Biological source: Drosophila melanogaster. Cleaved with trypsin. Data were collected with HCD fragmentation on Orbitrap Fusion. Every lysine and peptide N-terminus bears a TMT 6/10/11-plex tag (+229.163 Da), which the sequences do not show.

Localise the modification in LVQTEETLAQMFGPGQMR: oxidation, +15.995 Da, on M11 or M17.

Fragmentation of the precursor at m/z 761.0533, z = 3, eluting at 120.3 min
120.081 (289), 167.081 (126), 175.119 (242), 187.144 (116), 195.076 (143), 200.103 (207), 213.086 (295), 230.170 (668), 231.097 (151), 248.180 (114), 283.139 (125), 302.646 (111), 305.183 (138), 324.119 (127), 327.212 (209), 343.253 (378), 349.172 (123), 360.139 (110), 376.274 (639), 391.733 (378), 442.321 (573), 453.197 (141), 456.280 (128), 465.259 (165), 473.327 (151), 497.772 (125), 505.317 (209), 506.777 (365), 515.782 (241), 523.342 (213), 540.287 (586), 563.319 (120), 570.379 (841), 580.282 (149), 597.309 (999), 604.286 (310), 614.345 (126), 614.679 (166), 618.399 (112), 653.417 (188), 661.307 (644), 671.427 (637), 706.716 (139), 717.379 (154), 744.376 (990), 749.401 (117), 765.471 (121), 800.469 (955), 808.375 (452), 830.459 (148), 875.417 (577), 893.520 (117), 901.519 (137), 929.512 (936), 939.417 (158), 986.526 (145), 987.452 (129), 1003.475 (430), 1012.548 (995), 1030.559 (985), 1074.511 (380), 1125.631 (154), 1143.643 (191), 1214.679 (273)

The modification lies on M17, hence LVQTEETLAQMFGPGQM[+15.9949]R. y5 at 604.286, y6 at 661.307 and y7 at 808.375: consistent with M17, not with M11.

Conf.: 98%
Interpreted peaks: 120.081: imm. F, 175.119: y1, 200.103: int(AQ), 213.086: int(TE-H2O), 230.170: cleaved tag, 231.097: int(TE), 283.139: int(PGQ), 302.646: y5++, 343.253: b1, 360.139: int(TEE), 442.321: b2, 540.287: y5-CH4SO, 570.379: b3, 597.309: y6-CH4SO, 604.286: y5, 653.417: b4-H2O, 661.307: y6, 671.427: b4, 744.376: y7-CH4SO, 800.469: b5, 808.375: y7, 875.417: y8-CH4SO, 901.519: a6, 929.512: b6, 939.417: y8, 1003.475: y9-CH4SO, 1012.548: b7-H2O, 1030.559: b7, 1074.511: y10-CH4SO, 1125.631: b8-H2O, 1143.643: b8, 1214.679: b9